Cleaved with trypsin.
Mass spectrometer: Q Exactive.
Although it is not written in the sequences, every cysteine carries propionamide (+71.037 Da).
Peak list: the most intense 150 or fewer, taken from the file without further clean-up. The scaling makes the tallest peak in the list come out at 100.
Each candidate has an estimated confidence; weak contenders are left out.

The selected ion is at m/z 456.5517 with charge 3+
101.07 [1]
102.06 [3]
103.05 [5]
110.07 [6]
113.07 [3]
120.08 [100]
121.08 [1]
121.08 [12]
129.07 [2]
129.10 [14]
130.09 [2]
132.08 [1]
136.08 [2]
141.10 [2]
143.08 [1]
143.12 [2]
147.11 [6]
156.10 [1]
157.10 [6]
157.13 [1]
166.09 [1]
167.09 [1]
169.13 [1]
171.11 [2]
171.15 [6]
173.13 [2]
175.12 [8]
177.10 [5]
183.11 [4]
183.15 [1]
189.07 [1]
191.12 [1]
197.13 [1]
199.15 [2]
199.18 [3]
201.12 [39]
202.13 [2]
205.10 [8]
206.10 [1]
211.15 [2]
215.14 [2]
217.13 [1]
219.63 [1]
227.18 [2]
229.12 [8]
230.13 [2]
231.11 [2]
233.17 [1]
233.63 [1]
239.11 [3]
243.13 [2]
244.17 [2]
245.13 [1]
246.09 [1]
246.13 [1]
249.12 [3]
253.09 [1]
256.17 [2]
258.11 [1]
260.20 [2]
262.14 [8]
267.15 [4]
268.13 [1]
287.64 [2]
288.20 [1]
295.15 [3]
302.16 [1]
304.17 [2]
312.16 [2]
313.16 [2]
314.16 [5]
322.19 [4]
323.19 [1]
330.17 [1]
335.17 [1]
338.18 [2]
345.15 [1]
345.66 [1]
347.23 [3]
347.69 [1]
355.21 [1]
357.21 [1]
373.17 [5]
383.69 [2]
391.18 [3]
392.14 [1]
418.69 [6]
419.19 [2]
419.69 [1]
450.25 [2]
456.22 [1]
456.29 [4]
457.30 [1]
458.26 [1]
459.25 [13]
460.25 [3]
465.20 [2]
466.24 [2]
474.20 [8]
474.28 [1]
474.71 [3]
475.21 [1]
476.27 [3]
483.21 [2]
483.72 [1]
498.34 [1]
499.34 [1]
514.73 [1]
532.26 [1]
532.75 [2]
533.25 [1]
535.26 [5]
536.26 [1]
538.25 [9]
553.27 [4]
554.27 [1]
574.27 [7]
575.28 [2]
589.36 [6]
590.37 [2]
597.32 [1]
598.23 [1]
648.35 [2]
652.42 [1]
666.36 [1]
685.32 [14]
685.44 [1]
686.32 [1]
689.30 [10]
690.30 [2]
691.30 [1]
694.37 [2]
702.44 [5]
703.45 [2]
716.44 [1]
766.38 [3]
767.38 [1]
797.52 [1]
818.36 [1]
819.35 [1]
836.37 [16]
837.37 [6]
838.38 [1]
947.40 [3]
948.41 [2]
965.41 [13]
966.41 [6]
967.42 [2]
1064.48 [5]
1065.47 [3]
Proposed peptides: {"FGVVEFDDHFR": "99%"}
Modifications: none
Precursor neutral mass: 1366.633 Da
Order not shown by the fragments: F1-G2
Peak annotations:
immonium F 120.08
int VE-CO 201.12
y6 836.37
int GV-CO 129.10
y7 965.41
y3 459.25
immonium F 13C 121.08
y5 689.30
int VE 229.12
y1 175.12
b2 205.10
y7-H2O++ 474.20
y4 574.27
immonium H 110.07
y6 13C 837.37
int GV 157.10
int VV-CO 171.15
y6++ 418.69
y7 13C 966.41
a2 177.10
y8 1064.48
y2 322.19
y7-H2O++ 13C 474.71
y7-H2O 947.40
immonium E 102.06
y8 13C 1065.47
y3 13C 460.25
y5 13C 690.30
int GVV 256.17
y8++ 532.75
y4++ 287.64
int VV 199.15
y7-H2O 13C 948.41
y6++ 13C 419.19
y7++ 483.21
y7 13C2 967.42
b3 304.17
y3++ 230.13
int VE-CO 13C 202.13
y4 13C 575.28
y6 13C2 838.38
y7++ 13C 483.72
int EFD 392.14
y5++ 345.15
b2 13C 206.10
int DH 253.09
y2 13C 323.19
y6++ 13C2 419.69
y6-H2O 818.36
y5++ 13C 345.66
y7-H2O++ 13C2 475.21